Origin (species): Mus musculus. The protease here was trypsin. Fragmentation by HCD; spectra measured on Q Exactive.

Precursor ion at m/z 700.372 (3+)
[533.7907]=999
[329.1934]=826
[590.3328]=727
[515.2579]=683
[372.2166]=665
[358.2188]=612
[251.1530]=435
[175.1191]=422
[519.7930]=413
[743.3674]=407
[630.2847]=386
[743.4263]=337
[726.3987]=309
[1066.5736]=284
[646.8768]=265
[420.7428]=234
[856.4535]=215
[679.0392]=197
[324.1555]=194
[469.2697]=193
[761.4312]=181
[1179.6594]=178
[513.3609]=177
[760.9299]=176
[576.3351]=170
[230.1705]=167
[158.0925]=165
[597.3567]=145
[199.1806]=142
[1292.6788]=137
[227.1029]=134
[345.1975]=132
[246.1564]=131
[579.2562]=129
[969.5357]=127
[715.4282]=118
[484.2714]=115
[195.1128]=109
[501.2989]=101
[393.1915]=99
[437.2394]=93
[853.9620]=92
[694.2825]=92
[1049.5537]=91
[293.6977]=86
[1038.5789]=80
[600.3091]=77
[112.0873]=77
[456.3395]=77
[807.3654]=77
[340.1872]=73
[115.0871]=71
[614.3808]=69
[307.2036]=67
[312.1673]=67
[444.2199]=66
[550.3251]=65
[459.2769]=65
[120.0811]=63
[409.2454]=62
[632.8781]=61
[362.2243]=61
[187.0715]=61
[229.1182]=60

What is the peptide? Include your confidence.
(+229.16)-DRLEPPELILDAN(+0.98)M(+15.99)AR
Confidence: 0.98

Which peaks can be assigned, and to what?
112.0873	Imm-R-17
158.0925	y1-17
175.1191	y1
187.0715	internal-DA
195.1128	internal-PP
227.1029	internal-EP
229.1182	internal-LD
230.1705	cleaved tag
246.1564	y2
251.1530	b2(2+)
324.1555	internal-EPP
329.1934	y3-64
340.1872	internal-LEP
345.1975	b1
372.2166	b4(2+)
393.1915	y3
420.7428	b5(2+)
437.2394	internal-LEPP
444.2199	y4-64
469.2697	b6(2+)
484.2714	b2-17
501.2989	b2
515.2579	y5-64
533.7907	b7(2+)
550.3251	internal-PPELI
579.2562	y5
590.3328	b8(2+)
597.3567	b3-17
614.3808	b3
630.2847	y6-64
646.8768	b9(2+)
679.0392	parent-64(3+)
694.2825	y6
715.4282	a4
726.3987	b4-17
743.3674	y13(2+)
743.4263	b4
760.9299	b11(2+)
761.4312	b11(2+) isotope
807.3654	y7
853.9620	b13(2+)
856.4535	y8-64
969.5357	y9-64
1038.5789	a7
1049.5537	b7-17
1066.5736	b7
1179.6594	b8
1292.6788	y12-64

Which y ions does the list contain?
y1, y2, y3, y5, y6, y7 and y13.

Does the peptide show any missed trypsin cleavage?
The missed-cleavage count is 1, with no cut after R2.

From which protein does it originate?
Titin (Ttn, A2ASS6), residues 19000 to 19015.

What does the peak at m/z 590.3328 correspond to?
m/z 590.3328 is due to b8(2+), that is, the first 8 residues (DRLEPPEL), charge 2+.